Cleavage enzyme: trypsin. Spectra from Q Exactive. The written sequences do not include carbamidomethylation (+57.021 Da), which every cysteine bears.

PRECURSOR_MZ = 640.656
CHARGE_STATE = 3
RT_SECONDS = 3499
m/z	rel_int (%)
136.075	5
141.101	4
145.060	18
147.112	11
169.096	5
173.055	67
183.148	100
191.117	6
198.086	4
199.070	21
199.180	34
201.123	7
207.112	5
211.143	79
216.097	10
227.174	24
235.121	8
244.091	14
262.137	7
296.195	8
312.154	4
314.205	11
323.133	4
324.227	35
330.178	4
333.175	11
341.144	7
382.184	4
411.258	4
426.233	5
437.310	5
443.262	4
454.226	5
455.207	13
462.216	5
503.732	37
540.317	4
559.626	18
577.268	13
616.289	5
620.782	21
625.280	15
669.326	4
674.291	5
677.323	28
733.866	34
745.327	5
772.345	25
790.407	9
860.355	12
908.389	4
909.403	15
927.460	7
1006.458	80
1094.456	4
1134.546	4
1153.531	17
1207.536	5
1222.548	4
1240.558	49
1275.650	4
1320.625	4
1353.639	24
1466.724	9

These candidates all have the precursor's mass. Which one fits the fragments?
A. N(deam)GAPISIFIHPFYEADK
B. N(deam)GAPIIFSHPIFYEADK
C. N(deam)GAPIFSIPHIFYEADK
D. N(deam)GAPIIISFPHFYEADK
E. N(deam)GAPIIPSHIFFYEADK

Answer: D

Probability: 0.95
Marked peaks: [(147.112, "y1"), (262.137, "y2"), (333.175, "y3"), (462.216, "y4"), (625.280, "y5"), (772.345, "y6"), (909.403, "y7"), (455.207, "y7++"), (1006.458, "y8"), (503.732, "y8++"), (1153.531, "y9"), (577.268, "y9++"), (1240.558, "y10"), (620.782, "y10++"), (1353.639, "y11"), (677.323, "y11++"), (1466.724, "y12"), (733.866, "y12++"), (790.407, "y13++"), (559.626, "y14+++"), (173.055, "b2"), (244.091, "b3"), (341.144, "b4"), (454.226, "b5"), (1222.548, "y10-H2O"), (323.133, "b4-H2O"), (145.060, "a2"), (216.097, "a3"), (426.233, "a5"), (141.101, "internal-AP-CO"), (169.096, "internal-AP"), (183.148, "internal-PI-CO"), (199.180, "internal-II-CO"), (201.123, "internal-IS"), (211.143, "internal-PI"), (227.174, "internal-II"), (296.195, "internal-IIS-H2O"), (314.205, "internal-IIS"), (324.227, "internal-PII"), (382.184, "internal-FPH"), (437.310, "internal-PIII"), (674.291, "internal-PHFYE"), (745.327, "internal-PHFYEA"), (136.075, "imm(Y)")]